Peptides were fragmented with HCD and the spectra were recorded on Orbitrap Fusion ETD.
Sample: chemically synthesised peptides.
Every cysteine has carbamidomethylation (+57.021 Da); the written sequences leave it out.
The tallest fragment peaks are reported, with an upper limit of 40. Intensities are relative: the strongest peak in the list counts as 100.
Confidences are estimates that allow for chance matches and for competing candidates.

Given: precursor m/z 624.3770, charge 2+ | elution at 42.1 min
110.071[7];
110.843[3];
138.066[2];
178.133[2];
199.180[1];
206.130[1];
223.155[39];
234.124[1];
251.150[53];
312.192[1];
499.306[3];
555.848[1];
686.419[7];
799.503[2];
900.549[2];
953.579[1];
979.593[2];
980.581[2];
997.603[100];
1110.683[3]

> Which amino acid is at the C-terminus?
The residue is arginine (R).

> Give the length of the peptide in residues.
It has 11 residues.

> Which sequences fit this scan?
HLPTLPTLLSR
Match confidence: confident

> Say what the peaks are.
imm H 110.07; a2+ 223.16; b2+ 251.15; int LPT 312.19; y9++ 499.31; y10++ 555.85; y6+ 686.42; y7+ 799.50; y8+ 900.55; y9-H2O+ 979.59; y9-NH3+ 980.58; y9+ 997.60; y10+ 1110.68